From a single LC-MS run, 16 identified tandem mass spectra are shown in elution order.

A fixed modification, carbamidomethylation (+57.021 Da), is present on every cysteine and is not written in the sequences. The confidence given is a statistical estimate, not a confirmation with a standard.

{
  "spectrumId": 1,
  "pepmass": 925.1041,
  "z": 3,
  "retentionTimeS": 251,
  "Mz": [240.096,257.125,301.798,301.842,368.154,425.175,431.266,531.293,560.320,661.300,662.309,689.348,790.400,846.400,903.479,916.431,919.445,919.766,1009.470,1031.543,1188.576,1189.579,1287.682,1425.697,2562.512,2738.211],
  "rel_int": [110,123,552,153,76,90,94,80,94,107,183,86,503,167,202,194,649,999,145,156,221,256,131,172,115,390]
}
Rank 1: QQQQQEKQQEDENTQITEEQRK (confidence 90%)
Peak labels: 240.096 is b2-NH3+, 257.125 is b2+, 368.154 is b3-NH3+, 431.266 is y3+, 560.320 is y4+, 689.348 is y5+, 790.400 is y6+, 903.479 is y7+, 919.445 is precursor-NH3+++, 1009.470 is b8-NH3+, 1031.543 is y8+

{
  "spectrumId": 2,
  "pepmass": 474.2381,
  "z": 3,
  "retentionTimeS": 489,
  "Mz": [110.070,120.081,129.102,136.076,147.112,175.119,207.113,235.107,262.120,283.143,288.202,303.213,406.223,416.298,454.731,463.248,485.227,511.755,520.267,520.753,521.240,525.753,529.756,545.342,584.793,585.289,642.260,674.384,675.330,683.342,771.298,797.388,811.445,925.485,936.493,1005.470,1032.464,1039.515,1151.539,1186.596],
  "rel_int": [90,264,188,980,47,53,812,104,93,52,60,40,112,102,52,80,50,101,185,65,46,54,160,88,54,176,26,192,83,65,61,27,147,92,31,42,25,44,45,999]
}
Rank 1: AYFNNHEEIRK (confidence 99%)
Peak labels: 110.070 is Imm-H, 120.081 is Imm-F, 129.102 is y1-H2O+, 136.076 is Imm-Y, 147.112 is y1+, 207.113 is a2+, 235.107 is b2+, 262.120 is int FN, 303.213 is y2+, 406.223 is y6++, 416.298 is y3+, 454.731 is y7-NH3++, 463.248 is y7++, 511.755 is y8-NH3++, 520.267 is y8++, 545.342 is y4+, 584.793 is y9-H2O++, 585.289 is y9-NH3++, 674.384 is y5+, 675.330 is y10++, 811.445 is y6+, 925.485 is y7+, 1039.515 is y8+, 1186.596 is y9+

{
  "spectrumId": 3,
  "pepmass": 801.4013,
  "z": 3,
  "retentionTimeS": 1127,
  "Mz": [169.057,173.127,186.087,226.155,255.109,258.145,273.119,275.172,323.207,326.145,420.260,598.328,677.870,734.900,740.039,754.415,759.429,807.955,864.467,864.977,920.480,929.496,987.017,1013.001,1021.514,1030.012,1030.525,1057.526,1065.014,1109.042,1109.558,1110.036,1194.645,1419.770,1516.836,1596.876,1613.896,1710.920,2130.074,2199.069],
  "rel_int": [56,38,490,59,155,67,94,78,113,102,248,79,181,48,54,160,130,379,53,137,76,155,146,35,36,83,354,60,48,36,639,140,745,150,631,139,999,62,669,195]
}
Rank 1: NASASDENPPPKPPRPLTEEQK (confidence 90%)
Peak labels: 186.087 is b2+, 226.155 is int PK, 255.109 is b3-H2O+, 258.145 is y2-NH3+, 273.119 is b3+, 275.172 is y2+, 323.207 is int PPK, 326.145 is b4-H2O+, 420.260 is int PPPK, 864.467 is y15++, 920.480 is y16-NH3++, 1021.514 is y18-NH3++, 1030.012 is y18++, 1109.042 is y20++, 1194.645 is y10+, 1419.770 is y12+, 1516.836 is y13+, 1596.876 is y14-NH3+, 1613.896 is y14+, 1710.920 is y15-NH3+, 2130.074 is y19+, 2199.069 is y20-H2O+

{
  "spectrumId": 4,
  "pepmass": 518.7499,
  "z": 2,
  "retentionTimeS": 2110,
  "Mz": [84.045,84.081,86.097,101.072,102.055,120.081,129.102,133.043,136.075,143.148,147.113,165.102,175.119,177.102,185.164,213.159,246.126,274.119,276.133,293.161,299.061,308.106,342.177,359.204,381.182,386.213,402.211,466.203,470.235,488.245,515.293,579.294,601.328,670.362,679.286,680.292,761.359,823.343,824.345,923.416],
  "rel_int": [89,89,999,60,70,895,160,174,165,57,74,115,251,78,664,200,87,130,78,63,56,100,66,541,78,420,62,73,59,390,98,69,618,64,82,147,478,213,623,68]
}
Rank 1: AGFCLEPSR (confidence 99%)
Peak labels: 84.045 is Imm-E-H2O, 86.097 is Imm-L/I, 101.072 is a2+, 102.055 is Imm-E, 120.081 is Imm-F, 133.043 is Imm-C(cam), 175.119 is y1+, 246.126 is int CL-CO, 274.119 is int CL, 276.133 is b3+, 308.106 is int FC, 342.177 is y3-NH3+, 359.204 is y3+, 381.182 is y6++, 470.235 is y4-H2O+, 488.245 is y4+, 601.328 is y5+, 761.359 is y6+

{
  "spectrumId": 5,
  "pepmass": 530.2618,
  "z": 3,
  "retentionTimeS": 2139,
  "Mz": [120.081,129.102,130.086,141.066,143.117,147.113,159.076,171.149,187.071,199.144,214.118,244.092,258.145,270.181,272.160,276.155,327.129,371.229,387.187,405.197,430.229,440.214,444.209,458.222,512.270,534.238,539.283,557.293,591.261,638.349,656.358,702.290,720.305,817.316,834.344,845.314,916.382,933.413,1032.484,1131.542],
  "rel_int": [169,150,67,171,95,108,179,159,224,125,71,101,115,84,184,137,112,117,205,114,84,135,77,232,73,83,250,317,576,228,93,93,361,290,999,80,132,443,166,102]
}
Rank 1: ADTGIVVVNEGEEEK (confidence 98%)
Peak labels: 129.102 is y1-H2O+, 130.086 is y1-NH3+, 147.113 is y1+, 159.076 is a2+, 171.149 is int VV-CO, 187.071 is b2+, 199.144 is int VV, 214.118 is int VN, 244.092 is int NE, 258.145 is y2-H2O+, 270.181 is int GIV, 272.160 is int TGI, 276.155 is y2+, 327.129 is b4-H2O+, 371.229 is int TGIV, 387.187 is y3-H2O+, 405.197 is y3+, 430.229 is a5+, 440.214 is b5-H2O+, 458.222 is b5+, 534.238 is y4+, 539.283 is b6-H2O+, 557.293 is b6+, 591.261 is y5+, 638.349 is b7-H2O+, 656.358 is b7+, 702.290 is y6-H2O+, 720.305 is y6+, 817.316 is y7-NH3+, 834.344 is y7+, 916.382 is y8-NH3+, 933.413 is y8+, 1032.484 is y9+, 1131.542 is y10+

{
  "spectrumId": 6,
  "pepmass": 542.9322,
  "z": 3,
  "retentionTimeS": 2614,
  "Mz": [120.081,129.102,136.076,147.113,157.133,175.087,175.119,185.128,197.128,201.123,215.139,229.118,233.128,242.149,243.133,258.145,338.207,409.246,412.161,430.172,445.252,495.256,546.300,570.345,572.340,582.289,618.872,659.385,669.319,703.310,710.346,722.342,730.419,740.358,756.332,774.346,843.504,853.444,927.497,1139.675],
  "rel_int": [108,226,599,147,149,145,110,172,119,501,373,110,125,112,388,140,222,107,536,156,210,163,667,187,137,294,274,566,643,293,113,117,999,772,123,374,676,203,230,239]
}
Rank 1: AGM(+15.99)IADAGALASSGYQK (confidence 90%)
Peak labels: 129.102 is y1-H2O+, 136.076 is Imm-Y, 147.113 is y1+, 242.149 is int GAL, 258.145 is y2-NH3+, 495.256 is y4+, 582.289 is y5+, 669.319 is y6+, 703.310 is b8+, 710.346 is b9-CH4SO+, 722.342 is y7-H2O+, 740.358 is y7+, 756.332 is b9-H2O+, 774.346 is b9+, 853.444 is y8+
Probably co-isolated: ELIALTAQAR, charge 2, m/z 543.32; its peaks: 175.119 is y1+, 243.133 is b2+, 445.252 is y4+, 546.300 is y5+, 659.385 is y6+, 730.419 is y7+, 843.504 is y8+

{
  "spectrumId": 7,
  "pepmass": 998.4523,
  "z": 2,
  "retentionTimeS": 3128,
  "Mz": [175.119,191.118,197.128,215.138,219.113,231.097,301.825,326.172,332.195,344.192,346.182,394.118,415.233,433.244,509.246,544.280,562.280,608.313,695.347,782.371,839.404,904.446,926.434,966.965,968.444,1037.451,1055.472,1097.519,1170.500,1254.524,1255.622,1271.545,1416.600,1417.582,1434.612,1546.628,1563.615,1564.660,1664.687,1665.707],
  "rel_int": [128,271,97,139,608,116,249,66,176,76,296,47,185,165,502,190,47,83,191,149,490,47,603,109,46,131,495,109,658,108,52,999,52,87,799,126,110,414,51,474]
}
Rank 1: AFLTEYTDESGSSVYGNR (confidence 99%)
Peak labels: 175.119 is y1+, 191.118 is a2+, 197.128 is int LT-H2O, 215.138 is int LT, 219.113 is b2+, 231.097 is int TE, 332.195 is b3+, 346.182 is y3+, 415.233 is b4-H2O+, 433.244 is b4+, 509.246 is y4+, 544.280 is b5-H2O+, 562.280 is b5+, 608.313 is y5+, 695.347 is y6+, 782.371 is y7+, 839.404 is y8+, 926.434 is y9+, 1037.451 is y10-H2O+, 1055.472 is y10+, 1170.500 is y11+, 1254.524 is y12-NH3+, 1271.545 is y12+, 1416.600 is y13-H2O+, 1417.582 is y13-NH3+, 1434.612 is y13+, 1546.628 is y14-NH3+, 1664.687 is y15+

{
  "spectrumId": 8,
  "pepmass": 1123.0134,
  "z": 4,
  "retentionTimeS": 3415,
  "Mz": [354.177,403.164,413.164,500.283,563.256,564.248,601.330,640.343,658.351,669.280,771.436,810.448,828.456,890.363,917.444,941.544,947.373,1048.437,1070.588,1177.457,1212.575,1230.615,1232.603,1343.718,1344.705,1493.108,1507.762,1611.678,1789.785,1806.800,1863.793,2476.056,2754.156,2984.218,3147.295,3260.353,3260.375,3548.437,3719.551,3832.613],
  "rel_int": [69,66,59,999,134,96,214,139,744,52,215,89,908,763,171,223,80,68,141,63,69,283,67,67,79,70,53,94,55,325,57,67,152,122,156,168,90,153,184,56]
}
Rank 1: APQEHPDDPHKDNEPVPAEDQQYDTEYLCEIGIGTPQQK (confidence 90%)
Peak labels: 354.177 is int PQQ, 403.164 is int LCE, 413.164 is int PAED, 500.283 is y4+, 563.256 is b5+, 601.330 is y5+, 640.343 is y6-H2O+, 658.351 is y6+, 669.280 is int PAEDQQ, 771.436 is y7+, 810.448 is y8-H2O+, 828.456 is y8+, 890.363 is b8+, 917.444 is y16-H2O++, 941.544 is y9+, 1070.588 is y10+, 1230.615 is y11+, 1789.785 is b16-NH3+, 1806.800 is b16+

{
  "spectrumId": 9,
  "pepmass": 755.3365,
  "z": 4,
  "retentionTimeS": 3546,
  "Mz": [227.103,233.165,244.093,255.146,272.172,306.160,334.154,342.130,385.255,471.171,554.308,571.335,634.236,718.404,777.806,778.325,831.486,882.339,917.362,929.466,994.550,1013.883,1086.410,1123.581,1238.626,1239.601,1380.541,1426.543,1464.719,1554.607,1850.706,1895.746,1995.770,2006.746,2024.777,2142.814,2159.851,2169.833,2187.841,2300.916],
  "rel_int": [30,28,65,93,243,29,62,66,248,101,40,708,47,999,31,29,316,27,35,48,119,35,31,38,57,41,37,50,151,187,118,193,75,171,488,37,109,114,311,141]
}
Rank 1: SSSSSSDTNGHGHGQQPEDEYLFWIPR (confidence 90%)
Peak labels: 227.103 is int PE, 244.093 is b3-H2O+, 255.146 is y2-NH3+, 272.172 is y2+, 306.160 is int FW-CO, 334.154 is int FW, 342.130 is int PED, 385.255 is y3+, 471.171 is int PEDE, 554.308 is y4-NH3+, 571.335 is y4+, 634.236 is int PEDEY, 718.404 is y5+, 777.806 is b16++, 831.486 is y6+, 882.339 is b18-NH3++, 994.550 is y7+, 1086.410 is b12-H2O+, 1123.581 is y8+, 1238.626 is y9+, 1426.543 is b15+, 1464.719 is y11+, 1554.607 is b16+, 1895.746 is b19+, 2006.746 is b20-H2O+, 2024.777 is b20+, 2159.851 is a21+, 2169.833 is b21-H2O+, 2187.841 is b21+, 2300.916 is b22+

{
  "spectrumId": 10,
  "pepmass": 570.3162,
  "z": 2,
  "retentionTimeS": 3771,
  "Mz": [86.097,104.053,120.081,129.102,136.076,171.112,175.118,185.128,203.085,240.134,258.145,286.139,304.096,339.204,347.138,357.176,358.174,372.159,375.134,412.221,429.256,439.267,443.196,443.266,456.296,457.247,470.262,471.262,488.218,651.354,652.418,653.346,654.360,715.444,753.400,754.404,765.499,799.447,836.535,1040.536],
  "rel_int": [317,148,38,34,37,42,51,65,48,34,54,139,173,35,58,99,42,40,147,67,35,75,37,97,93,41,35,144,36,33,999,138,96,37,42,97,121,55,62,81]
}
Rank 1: GDMALPVPALR (confidence 99%)
Peak labels: 86.097 is Imm-L/I, 104.053 is Imm-M, 175.118 is y1+, 185.128 is int AL, 203.085 is int MA, 304.096 is b3+, 347.138 is a4+, 375.134 is b4+, 439.267 is y4-NH3+, 456.296 is y4+, 488.218 is b5+, 652.418 is y6+, 765.499 is y7+, 836.535 is y8+

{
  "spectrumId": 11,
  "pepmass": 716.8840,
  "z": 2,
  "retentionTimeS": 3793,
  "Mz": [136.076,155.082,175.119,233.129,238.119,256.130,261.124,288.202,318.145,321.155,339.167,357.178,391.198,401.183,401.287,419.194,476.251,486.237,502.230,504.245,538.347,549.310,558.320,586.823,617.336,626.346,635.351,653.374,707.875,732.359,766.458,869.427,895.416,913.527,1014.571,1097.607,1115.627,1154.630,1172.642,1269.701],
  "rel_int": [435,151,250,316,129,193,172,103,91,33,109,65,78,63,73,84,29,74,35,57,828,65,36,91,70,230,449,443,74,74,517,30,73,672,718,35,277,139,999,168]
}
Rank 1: YPGTTFIDHLLR (confidence 99%)
Peak labels: 136.076 is Imm-Y, 155.082 is int PG, 175.119 is y1+, 233.129 is a2+, 238.119 is int PGT-H2O, 256.130 is int PGT, 261.124 is b2+, 288.202 is y2+, 318.145 is b3+, 357.178 is int PGTT, 391.198 is a4+, 401.183 is b4-H2O+, 401.287 is y3+, 419.194 is b4+, 502.230 is b5-H2O+, 504.245 is int PGTTF, 538.347 is y4+, 549.310 is y9-H2O++, 558.320 is y9++, 586.823 is y10++, 626.346 is y11-H2O++, 635.351 is y11++, 653.374 is y5+, 707.875 is precursor-H2O++, 766.458 is y6+, 895.416 is b8+, 913.527 is y7+, 1014.571 is y8+, 1097.607 is y9-H2O+, 1115.627 is y9+, 1154.630 is y10-H2O+, 1172.642 is y10+, 1269.701 is y11+

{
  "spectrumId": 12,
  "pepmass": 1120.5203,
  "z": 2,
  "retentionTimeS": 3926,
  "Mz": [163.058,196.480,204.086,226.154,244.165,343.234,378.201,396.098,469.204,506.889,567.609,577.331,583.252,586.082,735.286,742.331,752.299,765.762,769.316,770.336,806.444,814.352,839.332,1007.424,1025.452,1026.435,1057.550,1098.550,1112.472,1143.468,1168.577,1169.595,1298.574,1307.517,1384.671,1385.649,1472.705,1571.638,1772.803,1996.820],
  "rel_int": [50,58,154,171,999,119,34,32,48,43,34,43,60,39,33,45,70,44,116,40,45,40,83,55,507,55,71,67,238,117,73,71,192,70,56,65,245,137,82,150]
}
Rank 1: (-17.03)-QNKDNWSSEAYQSAASFVPK (confidence 99%)
Peak labels: 226.154 is y2-H2O+, 244.165 is y2+, 343.234 is y3+, 469.204 is b4+, 577.331 is y5+, 583.252 is b5+, 752.299 is b6-NH3+, 769.316 is b6+, 806.444 is y8+, 839.332 is b7-NH3+, 1143.468 is b10+, 1168.577 is y11+, 1384.671 is y13+

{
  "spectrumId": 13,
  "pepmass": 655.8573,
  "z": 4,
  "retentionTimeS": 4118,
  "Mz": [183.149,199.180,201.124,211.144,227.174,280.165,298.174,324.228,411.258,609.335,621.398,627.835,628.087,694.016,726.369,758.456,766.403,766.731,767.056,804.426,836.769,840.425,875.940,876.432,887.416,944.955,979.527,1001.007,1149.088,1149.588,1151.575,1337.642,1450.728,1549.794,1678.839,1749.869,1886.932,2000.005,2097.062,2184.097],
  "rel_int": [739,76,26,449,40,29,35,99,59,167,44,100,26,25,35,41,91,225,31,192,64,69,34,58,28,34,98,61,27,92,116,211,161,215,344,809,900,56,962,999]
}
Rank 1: IPIISPLHAEVLGEGDRVDASYLR (confidence 99%)
Peak labels: 183.149 is a2+, 199.180 is int II-CO, 201.124 is int IS, 211.144 is b2+, 227.174 is int II, 280.165 is int ISP-H2O, 298.174 is int ISP, 324.228 is b3+, 411.258 is int PIIS, 609.335 is y5+, 621.398 is b6+, 766.403 is y21+++, 766.731 is y21+++ iso1, 979.527 is y8+, 1149.088 is y21++, 1151.575 is y10+, 1337.642 is y12+, 1450.728 is y13+, 1549.794 is y14+, 1678.839 is y15+, 1749.869 is y16+, 1886.932 is y17+, 2000.005 is y18+, 2097.062 is y19+, 2184.097 is y20+

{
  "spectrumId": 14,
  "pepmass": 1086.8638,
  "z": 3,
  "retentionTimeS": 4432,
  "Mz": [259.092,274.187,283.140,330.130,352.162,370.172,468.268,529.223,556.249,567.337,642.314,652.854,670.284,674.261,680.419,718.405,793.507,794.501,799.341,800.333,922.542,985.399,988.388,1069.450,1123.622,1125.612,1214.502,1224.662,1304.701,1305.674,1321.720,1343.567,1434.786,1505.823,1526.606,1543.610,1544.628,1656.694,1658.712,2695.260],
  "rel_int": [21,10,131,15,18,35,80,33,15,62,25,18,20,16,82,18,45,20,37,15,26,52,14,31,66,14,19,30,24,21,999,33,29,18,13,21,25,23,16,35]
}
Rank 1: (-17.03)-QVAPGQSWNEGETQEEAIPTSNEIIVGHVR (confidence 90%)
Peak labels: 259.092 is int EE, 274.187 is y2+, 283.140 is int PGQ, 330.130 is int EEA, 370.172 is int PGQS, 468.268 is y4+, 529.223 is int PTSNE, 556.249 is int PGQSW, 567.337 is y5+, 652.854 is y12-NH3++, 680.419 is y6+, 793.507 is y7+, 922.542 is y8+, 1123.622 is y10+, 1224.662 is y11+, 1304.701 is y12-NH3+, 1321.720 is y12+, 1434.786 is y13+, 1505.823 is y14+, 2695.260 is y24+

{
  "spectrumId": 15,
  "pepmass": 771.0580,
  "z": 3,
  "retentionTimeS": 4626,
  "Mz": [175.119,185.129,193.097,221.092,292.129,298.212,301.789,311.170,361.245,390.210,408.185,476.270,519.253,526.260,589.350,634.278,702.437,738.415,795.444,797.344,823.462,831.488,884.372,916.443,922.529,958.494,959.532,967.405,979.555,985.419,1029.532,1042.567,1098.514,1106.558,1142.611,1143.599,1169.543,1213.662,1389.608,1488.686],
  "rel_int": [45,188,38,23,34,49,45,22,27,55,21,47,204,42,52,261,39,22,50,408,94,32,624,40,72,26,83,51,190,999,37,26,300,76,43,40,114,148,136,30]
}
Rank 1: AILSGPAGGVVGYAITSYDENTR (confidence 99%)
Peak labels: 175.119 is y1+, 185.129 is b2+, 193.097 is int GY-CO, 221.092 is int GY, 292.129 is int GYA, 298.212 is b3+, 390.210 is y3+, 519.253 is y4+, 634.278 is y5+, 797.344 is y6+, 823.462 is b10+, 884.372 is y7+, 922.529 is b11+, 967.405 is y8-H2O+, 979.555 is b12+, 985.419 is y8+, 1098.514 is y9+, 1142.611 is b13+, 1169.543 is y10+, 1213.662 is b14+, 1389.608 is y12+, 1488.686 is y13+

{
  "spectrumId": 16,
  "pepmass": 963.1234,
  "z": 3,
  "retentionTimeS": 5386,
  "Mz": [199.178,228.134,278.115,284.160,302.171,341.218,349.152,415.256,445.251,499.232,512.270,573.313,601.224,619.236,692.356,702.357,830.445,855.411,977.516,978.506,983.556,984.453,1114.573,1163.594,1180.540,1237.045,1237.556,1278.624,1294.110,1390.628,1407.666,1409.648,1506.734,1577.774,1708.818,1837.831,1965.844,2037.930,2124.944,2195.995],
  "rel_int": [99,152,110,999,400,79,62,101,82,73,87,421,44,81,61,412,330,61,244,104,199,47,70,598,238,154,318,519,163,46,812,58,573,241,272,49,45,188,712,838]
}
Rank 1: STIINYASAEEMAVEDWFKEGAGNVR (confidence 99%)
Peak labels: 228.134 is int IN, 278.115 is int NY, 284.160 is b3-H2O+, 302.171 is b3+, 341.218 is int IIN, 349.152 is int NYA, 415.256 is b4+, 445.251 is y4+, 512.270 is b5-NH3+, 573.313 is y6+, 692.356 is b6+, 702.357 is y7+, 830.445 is y8+, 977.516 is y9+, 1163.594 is y10+, 1237.045 is y22++, 1237.556 is y22++ iso1, 1278.624 is y11+, 1390.628 is y12-NH3+, 1407.666 is y12+, 1506.734 is y13+, 1577.774 is y14+, 1708.818 is y15+, 1837.831 is y16+, 2037.930 is y18+, 2124.944 is y19+, 2195.995 is y20+

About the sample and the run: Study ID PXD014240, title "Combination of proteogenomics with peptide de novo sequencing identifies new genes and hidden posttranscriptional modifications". Sample organism: Sordaria macrospora. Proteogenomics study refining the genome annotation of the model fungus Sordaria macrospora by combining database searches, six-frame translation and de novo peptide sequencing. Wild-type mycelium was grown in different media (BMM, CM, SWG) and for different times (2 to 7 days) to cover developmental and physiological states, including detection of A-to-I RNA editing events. Sample conditions: strain: R19027 (wild type); genotype: wild type; genome: PRJNA391581; material: mycelium; time: 7 days; medium: BMM liquid medium; method: trypsin digestion, pH 8. The enzyme used for digestion was trypsin.